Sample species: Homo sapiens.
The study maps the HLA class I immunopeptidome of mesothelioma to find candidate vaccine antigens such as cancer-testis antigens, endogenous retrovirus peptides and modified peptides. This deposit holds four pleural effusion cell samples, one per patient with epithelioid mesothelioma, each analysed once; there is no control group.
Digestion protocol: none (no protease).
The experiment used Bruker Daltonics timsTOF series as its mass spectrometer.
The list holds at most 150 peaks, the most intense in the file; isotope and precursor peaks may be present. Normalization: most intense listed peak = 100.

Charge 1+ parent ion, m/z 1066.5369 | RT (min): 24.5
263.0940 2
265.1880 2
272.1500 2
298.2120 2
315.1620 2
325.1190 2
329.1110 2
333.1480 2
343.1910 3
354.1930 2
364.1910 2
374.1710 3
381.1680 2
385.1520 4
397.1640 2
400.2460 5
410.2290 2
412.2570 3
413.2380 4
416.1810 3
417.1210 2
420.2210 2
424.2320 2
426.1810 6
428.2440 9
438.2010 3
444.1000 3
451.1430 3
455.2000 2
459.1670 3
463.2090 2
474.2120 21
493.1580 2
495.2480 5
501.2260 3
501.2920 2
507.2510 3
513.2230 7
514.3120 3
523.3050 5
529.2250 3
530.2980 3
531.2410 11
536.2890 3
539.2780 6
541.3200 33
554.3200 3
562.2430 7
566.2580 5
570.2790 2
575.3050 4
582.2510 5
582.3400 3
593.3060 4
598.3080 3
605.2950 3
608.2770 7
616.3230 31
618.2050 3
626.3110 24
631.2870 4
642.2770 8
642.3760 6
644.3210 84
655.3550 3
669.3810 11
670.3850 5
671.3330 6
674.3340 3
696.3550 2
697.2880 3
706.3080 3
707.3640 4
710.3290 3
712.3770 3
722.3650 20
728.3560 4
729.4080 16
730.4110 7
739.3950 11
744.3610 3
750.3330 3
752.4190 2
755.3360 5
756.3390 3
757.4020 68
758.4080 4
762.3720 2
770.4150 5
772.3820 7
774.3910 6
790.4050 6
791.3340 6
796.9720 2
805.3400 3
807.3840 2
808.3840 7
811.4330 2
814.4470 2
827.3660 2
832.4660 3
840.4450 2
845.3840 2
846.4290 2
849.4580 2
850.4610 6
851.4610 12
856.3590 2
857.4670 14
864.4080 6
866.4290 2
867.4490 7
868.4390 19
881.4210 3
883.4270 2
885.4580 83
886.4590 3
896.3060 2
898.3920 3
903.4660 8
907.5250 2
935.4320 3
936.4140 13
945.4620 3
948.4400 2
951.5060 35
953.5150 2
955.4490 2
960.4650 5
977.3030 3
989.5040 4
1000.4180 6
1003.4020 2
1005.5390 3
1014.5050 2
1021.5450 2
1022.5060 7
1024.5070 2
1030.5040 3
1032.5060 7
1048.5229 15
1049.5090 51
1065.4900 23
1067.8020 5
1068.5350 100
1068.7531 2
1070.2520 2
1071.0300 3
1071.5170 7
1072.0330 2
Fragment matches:
722.3650 → y6
850.4610 → y7
951.5060 → y8
474.2120 → b4
531.2410 → b5
644.3210 → b6
757.4020 → b7
885.4580 → b8
513.2230 → b5-H2O
626.3110 → b6-H2O
739.3950 → b7-H2O
867.4490 → b8-H2O
868.4390 → b8-NH3
616.3230 → a6
729.4080 → a7
857.4670 → a8
1048.5229 → precursor-H2O
1049.5090 → precursor-NH3
315.1620 → int KEG
412.2570 → int GILQ
413.2380 → int EGIL
428.2440 → int KEGI
730.4110 → a7 M+1
758.4080 → b7 M+1
886.4590 → b8 M+1
Putative peptide: DTKEGILQY (confident, 99%)
Modifications: none; Error: -4.3 ppm